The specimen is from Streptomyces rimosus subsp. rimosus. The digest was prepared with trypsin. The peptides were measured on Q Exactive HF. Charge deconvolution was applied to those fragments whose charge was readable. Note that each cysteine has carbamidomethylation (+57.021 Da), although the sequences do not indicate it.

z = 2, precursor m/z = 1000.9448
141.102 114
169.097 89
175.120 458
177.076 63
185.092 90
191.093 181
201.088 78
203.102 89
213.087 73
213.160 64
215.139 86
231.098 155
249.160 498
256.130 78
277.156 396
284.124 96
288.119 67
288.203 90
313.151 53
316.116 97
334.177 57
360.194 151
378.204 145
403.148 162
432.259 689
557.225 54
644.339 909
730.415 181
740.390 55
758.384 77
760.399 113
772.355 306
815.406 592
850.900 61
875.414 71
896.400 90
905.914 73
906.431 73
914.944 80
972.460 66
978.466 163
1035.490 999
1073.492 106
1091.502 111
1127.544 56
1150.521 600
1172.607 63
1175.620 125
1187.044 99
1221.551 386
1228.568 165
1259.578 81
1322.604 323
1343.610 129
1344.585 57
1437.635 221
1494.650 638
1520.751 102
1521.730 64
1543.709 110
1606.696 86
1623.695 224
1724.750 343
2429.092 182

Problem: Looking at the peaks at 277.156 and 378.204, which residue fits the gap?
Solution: gap=101.048; residue=threonine (T); residue mass=101.048

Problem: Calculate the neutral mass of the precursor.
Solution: Take the m/z, subtract 1.00728, multiply what remains by 2, and you get 1999.875 Da.

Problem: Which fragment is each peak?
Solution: y1 at 175.120, internal-PN[+0.9840]-CO at 185.092, internal-TE-CO at 203.102, internal-PN[+0.9840] at 213.087, internal-LT at 215.139, internal-TE at 231.098, a2 at 249.160, b2 at 277.156, internal-TEG at 288.119, y2 at 288.203, b3-H2O at 360.194, b3 at 378.204, internal-TEGD at 403.148, y4 at 432.259, y6 at 644.339, y7 at 758.384, y8 at 815.406, y9 at 978.466, y10 at 1035.490, y11 at 1150.521, y12 at 1221.551, y13 at 1322.604, y14 at 1437.635, y15 at 1494.650, y16 at 1623.695, y17 at 1724.750

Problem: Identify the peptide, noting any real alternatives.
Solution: YLTEGDTADGYGNPN[+0.9840]GSLR (99%)

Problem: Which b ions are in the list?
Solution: b2 and b3.

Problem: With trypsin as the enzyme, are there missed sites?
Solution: The peptide contains none.

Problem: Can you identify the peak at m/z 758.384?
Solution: m/z 758.384 corresponds to y7, i.e. the last 7 residues (NPNGSLR), charge 1+.

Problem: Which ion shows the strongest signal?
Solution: The annotation at m/z 1035.490 is y10, which stands for the last 10 residues (GYGNPNGSLR), charge 1+.